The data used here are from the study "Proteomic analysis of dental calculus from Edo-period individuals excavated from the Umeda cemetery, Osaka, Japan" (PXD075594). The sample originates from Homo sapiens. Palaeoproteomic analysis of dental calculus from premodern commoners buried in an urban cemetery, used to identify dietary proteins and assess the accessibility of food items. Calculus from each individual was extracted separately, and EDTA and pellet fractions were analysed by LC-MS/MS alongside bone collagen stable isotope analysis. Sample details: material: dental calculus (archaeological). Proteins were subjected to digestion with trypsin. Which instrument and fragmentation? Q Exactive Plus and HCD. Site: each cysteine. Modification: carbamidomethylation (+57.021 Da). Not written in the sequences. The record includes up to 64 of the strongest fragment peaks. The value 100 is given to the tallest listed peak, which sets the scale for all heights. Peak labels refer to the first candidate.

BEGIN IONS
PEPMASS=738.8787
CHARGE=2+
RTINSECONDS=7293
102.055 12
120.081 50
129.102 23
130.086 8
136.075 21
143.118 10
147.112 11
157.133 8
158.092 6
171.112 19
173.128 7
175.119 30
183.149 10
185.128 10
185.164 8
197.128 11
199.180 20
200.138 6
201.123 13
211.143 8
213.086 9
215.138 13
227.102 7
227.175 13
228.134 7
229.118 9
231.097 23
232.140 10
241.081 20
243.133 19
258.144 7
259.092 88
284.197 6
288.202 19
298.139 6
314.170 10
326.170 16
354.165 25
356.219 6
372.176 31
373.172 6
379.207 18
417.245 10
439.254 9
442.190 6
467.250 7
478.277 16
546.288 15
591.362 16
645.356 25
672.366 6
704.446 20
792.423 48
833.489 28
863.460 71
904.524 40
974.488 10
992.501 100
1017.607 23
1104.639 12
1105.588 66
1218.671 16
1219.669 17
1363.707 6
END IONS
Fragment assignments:
y1 +R 175.119
y2 +L 288.202
y3 +E 417.245
y4 +Q(deam) 546.288
y5 +V 645.356
y6 +F 792.423
y7 +A 863.460
y8 +E 992.501
y9 +I 1105.588
y10 +I 1218.671
b2 +EE 259.092
b3 +I 372.176
y1-NH3 158.092
y8-H2O 974.488
b2-H2O 241.081
b3-H2O 354.165
b4-H2O 467.250
a1 102.055
a2 231.097
int II-CO 199.180
int VQ(deam)-CO 201.123
int EI-CO 215.138
int II 227.175
int VQ(deam) 229.118
int EI 243.133
int IEA 314.170
int EII 356.219
immonium F 120.081
y10 isotope 1219.669
Candidate peptides:
* EEIIEAFVQ(deam)ELR	confident, 99%
PTMs: deamidation on Q9; Theoretical neutral mass: 1475.7508 Da; Error: -5.4 ppm; Cleavages seen: 10 of 11; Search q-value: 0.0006; Protein match: Vasodilator-stimulated phosphoprotein (VASP, P50552); Position in protein: 364-375; Neutral mass: 1475.743 Da; Residues whose order the peaks leave open: none